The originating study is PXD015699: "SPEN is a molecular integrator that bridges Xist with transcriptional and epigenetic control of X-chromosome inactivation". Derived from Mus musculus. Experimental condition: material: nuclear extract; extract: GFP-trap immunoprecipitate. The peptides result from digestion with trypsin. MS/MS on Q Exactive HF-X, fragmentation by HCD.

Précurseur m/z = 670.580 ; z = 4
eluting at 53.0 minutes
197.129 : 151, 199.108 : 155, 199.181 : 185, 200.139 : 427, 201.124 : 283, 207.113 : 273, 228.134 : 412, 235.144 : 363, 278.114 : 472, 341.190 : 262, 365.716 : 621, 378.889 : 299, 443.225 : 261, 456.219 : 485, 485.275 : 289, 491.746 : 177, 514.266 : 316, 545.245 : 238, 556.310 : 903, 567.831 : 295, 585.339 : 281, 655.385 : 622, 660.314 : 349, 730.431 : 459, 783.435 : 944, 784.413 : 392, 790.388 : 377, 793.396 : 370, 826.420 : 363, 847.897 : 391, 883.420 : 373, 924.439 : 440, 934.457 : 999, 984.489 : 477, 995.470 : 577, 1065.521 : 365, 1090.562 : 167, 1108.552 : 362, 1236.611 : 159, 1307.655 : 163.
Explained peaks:
- 341.190: y3
- 456.219: y4
- 793.396: y7
- 924.439: y8
- 995.470: y9
- 1108.552: y10
- 1236.611: y11
- 1307.655: y12
- 790.388: y15^2
- 847.897: y16^2
- 883.420: y17^2
- 443.225: b4
- 556.310: b5
- 655.385: b6
- 783.435: b7
- 1090.562: y10-H2O
- 200.139: int(VQ-CO)
- 228.134: int(VQ)
Candidate: KENALVQMADGSQAQLAMSHLN[Deamidated]GHK (prob. 0.98)
Monoisotopic mass: 2678.2905 Da
Explained intensity: 50%
Bonds covered: 15 of 24
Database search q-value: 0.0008
Species: Mus musculus
Observed mass: 2678.291 Da